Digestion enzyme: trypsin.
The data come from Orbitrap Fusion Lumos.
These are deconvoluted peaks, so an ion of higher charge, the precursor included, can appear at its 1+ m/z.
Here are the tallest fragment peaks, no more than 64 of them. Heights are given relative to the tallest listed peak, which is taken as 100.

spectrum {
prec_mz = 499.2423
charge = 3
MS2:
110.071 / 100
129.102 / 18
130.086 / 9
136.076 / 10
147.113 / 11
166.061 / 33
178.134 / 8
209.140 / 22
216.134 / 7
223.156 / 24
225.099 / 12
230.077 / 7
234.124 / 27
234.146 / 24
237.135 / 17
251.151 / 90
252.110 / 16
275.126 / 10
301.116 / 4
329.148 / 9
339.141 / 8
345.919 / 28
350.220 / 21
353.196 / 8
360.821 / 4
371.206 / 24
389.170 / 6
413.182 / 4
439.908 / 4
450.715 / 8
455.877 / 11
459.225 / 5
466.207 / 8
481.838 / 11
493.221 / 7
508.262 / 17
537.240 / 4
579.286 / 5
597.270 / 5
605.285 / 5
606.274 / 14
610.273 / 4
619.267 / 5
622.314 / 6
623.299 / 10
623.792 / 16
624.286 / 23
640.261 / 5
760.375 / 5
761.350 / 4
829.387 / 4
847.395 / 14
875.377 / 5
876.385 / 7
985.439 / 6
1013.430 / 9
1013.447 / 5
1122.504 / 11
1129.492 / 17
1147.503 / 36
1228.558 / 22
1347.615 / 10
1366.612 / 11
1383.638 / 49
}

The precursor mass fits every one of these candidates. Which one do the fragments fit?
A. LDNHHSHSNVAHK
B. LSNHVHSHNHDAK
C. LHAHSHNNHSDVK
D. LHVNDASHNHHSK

Chosen: D (LHVNDASHNHHSK).

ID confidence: 0.99
Explained peaks:
  147.11 y1
  234.15 y2
  371.21 y3
  508.26 y4
  622.31 y5
  459.23 y8^2+
  623.30 y11^2+
  251.15 b2
  350.22 b3
  579.29 b5
  129.10 y1-H2O
  130.09 y1-NH3
  216.13 y2-H2O
  353.20 y3-H2O
  605.29 y5-NH3
  450.72 y8-NH3^2+
  1129.49 y10-NH3
  1228.56 y11-NH3
  223.16 a2
  209.14 int HV-CO
  225.10 int SH
  230.08 int ND
  237.14 int HV
  252.11 int HN
  275.13 int HH
  301.12 int NDA
  329.15 int VND
  339.14 int SHN
  389.17 int HNH
  466.21 int HVND
  110.07 imm(H)